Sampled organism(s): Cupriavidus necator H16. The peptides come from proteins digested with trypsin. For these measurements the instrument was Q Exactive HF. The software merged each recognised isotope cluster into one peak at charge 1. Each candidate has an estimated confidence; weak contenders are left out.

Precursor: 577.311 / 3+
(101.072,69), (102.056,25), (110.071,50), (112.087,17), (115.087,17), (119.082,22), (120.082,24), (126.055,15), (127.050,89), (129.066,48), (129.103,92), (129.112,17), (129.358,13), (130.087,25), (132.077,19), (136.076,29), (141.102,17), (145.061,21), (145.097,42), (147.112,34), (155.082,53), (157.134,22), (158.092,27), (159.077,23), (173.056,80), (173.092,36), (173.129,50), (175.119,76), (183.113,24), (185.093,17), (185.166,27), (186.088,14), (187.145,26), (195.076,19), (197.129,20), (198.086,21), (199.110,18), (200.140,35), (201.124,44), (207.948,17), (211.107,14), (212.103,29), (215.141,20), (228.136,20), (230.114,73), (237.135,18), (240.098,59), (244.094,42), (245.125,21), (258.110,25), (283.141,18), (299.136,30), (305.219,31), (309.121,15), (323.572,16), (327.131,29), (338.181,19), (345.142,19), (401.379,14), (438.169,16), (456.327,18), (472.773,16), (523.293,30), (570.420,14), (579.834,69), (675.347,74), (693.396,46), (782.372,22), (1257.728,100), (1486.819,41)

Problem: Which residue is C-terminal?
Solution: Arginine, i.e. R.

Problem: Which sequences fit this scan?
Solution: GDATQVLTLRPGATSSR, very high

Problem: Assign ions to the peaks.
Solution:
- y1, 175.119
- y7, 675.347
- y7^2, 338.181
- y9^2, 472.773
- y10^2, 523.293
- y11^2, 579.834
- y12, 1257.728
- y13^2, 693.396
- y14, 1486.819
- b2, 173.056
- b3, 244.094
- b4, 345.142
- y1-NH3, 158.092
- y2-NH3, 245.125
- b4-H2O, 327.131
- a2, 145.061
- internal-GAT-H2O, 212.103
- internal-GAT, 230.114
- Imm-Q, 101.072
- Imm-R-NH3, 112.087
- Imm-R, 129.112